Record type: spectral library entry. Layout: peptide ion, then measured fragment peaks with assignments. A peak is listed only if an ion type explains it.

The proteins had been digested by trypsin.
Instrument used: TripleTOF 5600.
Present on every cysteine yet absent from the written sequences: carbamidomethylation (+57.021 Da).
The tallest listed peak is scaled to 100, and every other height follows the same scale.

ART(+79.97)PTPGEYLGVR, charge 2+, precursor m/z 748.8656
211.121 1% b2-17,
311.183 8% b3-98,
314.181 1% y3-17,
331.209 1% y3,
392.137 2% b3-17,
409.160 9% b3,
589.255 1% b5-18,
607.259 1% b5,
607.357 3% y5,
792.400 3% b8-98,
793.421 1% y7,
890.470 8% y8,
1070.556 1% y10-18,
1088.573 22% y10,
1171.609 1% y11-98,
1496.723 100% prec
Estimated probability: 0.99

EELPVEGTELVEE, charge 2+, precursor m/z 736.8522
130.051 15% y1-18,
148.061 21% y1,
241.081 36% b2-18,
259.094 100% b2,
277.099 26% y2,
326.174 30% int. PVE,
372.183 11% b3,
376.173 11% y3,
568.297 17% b5,
618.313 11% y5,
697.335 26% b6,
726.373 13% a7,
727.859 11% prec-18^2,
754.378 6% b7,
758.356 15% y7-18,
855.425 9% b8,
966.447 6% b9-18,
984.463 19% b9,
1079.515 9% b10-18,
1083.506 11% y10-18,
1097.549 22% b10,
1101.536 22% y10,
1178.599 9% b11-18,
1196.594 43% b11,
1325.658 15% b12
Estimated probability: 0.99

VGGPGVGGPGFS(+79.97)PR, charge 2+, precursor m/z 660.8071
175.119 8% y1,
269.123 18% int. GGPG,
272.173 50% y2,
311.167 8% b4,
341.194 8% y3-98,
368.195 22% b5,
439.265 18% a6,
467.261 18% b6,
505.267 16% y11-98^2,
545.287 12% y5-98,
642.325 8% y6-98,
651.802 10% prec-18^2,
699.346 19% y7-98,
756.371 69% y8-98,
797.324 16% y7,
854.352 77% y8,
855.432 8% y9-98,
912.470 26% y10-98,
951.467 8% b12-98,
953.410 8% y9,
1010.454 6% y10,
1107.504 14% y11,
1320.605 100% prec
Estimated probability: 0.99